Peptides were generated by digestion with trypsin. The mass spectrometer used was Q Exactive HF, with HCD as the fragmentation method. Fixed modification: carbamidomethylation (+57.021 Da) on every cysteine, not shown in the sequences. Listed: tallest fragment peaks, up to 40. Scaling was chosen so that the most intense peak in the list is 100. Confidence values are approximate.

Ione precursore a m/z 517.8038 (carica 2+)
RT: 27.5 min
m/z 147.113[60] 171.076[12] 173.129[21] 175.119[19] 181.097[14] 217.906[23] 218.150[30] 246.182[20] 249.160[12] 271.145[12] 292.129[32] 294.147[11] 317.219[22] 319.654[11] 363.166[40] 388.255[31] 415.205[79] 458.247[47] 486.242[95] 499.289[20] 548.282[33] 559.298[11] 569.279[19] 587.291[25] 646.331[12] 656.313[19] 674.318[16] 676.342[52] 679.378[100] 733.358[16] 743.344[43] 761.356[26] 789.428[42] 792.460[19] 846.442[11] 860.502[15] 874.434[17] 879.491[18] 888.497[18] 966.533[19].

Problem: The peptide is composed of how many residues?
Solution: The peptide is 8 residues long.

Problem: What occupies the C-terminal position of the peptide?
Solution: Lysine [K].

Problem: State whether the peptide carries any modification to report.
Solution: Negative.

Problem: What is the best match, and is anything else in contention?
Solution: RLYDQLVK
Reliability: fairly high, 95%

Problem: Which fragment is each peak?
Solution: y_1 +K (147.113); y_2 +V (246.182); b_4 (548.282); b_5 +Q (676.342); b_6 +L (789.428); b_7 +V (888.497); a_7 (860.502)
Likely also present: RGSNATSSLYQAVAK (3+, m/z 518.27): y_2 (218.150); y_3 (317.219); y_4 (388.255); b_4 (415.205); b_5 (486.242); b_6 (587.291); b_7 (674.318); y_6 (679.378); b_8 (761.356); y_7 (792.460); b_9 (874.434); y_8 (879.491); y_9 (966.533)